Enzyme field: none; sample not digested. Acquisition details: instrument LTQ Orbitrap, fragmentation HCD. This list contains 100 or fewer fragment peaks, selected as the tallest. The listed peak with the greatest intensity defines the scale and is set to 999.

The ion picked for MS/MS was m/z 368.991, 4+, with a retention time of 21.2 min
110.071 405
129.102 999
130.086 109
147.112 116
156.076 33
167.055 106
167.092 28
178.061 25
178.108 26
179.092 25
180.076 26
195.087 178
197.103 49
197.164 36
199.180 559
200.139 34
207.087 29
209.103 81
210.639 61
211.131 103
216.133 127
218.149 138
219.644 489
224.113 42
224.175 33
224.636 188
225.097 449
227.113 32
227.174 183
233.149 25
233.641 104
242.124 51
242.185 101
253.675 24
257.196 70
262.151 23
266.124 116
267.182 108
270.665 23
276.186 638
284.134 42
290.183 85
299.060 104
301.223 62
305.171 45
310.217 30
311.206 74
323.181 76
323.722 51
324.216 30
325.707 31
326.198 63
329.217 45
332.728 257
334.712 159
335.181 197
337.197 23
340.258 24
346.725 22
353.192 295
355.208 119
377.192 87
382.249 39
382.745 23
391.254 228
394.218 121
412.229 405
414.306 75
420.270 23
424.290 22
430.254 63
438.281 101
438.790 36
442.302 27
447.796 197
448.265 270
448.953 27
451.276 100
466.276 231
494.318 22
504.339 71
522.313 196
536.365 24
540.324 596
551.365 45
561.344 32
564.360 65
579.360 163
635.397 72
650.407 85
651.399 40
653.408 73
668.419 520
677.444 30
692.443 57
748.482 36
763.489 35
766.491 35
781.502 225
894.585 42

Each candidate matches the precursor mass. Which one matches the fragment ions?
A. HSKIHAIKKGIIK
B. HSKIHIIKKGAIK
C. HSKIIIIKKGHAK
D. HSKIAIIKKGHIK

C, i.e. HSKIIIIKKGHAK. The number of matched b and y ions is 6 for A, 6 for B, 22 for C and 10 for D.

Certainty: 99%
Fragment matches: 147.112 y1 | 218.149 y2 | 355.208 y3 | 178.108 y3²⁺ | 412.229 y4 | 540.324 y5 | 270.665 y5²⁺ | 668.419 y6 | 334.712 y6²⁺ | 781.502 y7 | 391.254 y7²⁺ | 894.585 y8 | 447.796 y8²⁺ | 504.339 y9²⁺ | 225.097 b2 | 353.192 b3 | 466.276 b4 | 233.641 b4²⁺ | 579.360 b5 | 290.183 b5²⁺ | 692.443 b6 | 346.725 b6²⁺ | 129.102 y1-H2O | 130.086 y1-NH3 | 200.139 y2-H2O | 337.197 y3-H2O | 394.218 y4-H2O | 262.151 y5-NH3²⁺ | 326.198 y6-NH3²⁺ | 382.745 y7-NH3²⁺ | 207.087 b2-H2O | 335.181 b3-H2O | 448.265 b4-H2O | 224.636 b4-H2O²⁺ | 561.344 b5-H2O | 551.365 b10-NH3²⁺ | 197.103 a2 | 438.281 a4 | 167.092 internal GH-CO | 195.087 internal GH | 199.180 internal II-CO | 209.103 internal HA | 216.133 internal SK | 227.174 internal II | 242.185 internal KI | 257.196 internal KK | 266.124 internal GHA | 311.206 internal SKI-H2O | 323.181 internal KGH | 329.217 internal SKI | 340.258 internal III | 442.302 internal SKII | 451.276 internal KKGH | 110.071 H immonium